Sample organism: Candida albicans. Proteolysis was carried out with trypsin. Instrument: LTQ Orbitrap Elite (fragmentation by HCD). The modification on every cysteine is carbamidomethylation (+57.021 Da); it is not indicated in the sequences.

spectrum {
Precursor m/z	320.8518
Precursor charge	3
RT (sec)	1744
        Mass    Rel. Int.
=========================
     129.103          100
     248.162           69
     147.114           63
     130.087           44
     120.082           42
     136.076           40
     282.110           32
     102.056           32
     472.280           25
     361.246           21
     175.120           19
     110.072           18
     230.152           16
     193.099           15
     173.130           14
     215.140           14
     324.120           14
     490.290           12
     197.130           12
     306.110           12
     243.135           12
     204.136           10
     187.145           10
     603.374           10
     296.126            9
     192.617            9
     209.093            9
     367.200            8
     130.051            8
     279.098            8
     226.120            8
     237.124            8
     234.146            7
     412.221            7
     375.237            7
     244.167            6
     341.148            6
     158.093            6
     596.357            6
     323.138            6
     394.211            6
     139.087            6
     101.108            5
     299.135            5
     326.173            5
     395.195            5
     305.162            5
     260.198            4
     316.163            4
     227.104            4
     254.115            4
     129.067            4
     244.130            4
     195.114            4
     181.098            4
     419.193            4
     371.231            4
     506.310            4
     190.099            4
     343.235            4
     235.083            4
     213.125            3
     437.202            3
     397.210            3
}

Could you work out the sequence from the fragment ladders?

With m/z 320.8518 and charge 3+, the precursor has a neutral mass of 959.534 Da.

y-ion ladder, read starting at the C-terminus, from H2O plus a proton (19.018):
y1 147.114: +128.096 = K
y2 248.162: +101.048 = T
y3 361.246: +113.084 = L/I
y4 490.290: +129.044 = E
y5 603.374: +113.084 = L/I
How far from the last y ion to MH+? 357.17 = a stretch that the mass alone does not identify

Putting the steps together: <gap 357.17>LELTK. This is not a full sequence. Read L as L or I.

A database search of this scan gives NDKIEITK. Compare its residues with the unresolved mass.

NDK weighs 357.165, for the gap of 357.17.
Its calculated mass is 959.529 Da, and the precursor gives 959.534.

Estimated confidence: very high, 99%
Peak identities: Imm-K at 101.108; Imm-E at 102.056; y1-H2O at 129.103; y1-NH3 at 130.087; y1 at 147.114; y2-H2O at 230.152; y2 at 248.162; b3-NH3 at 341.148; y3-H2O at 343.235; y3 at 361.246; internal KIE at 371.231; y4-H2O at 472.280; y4 at 490.290; y5 at 603.374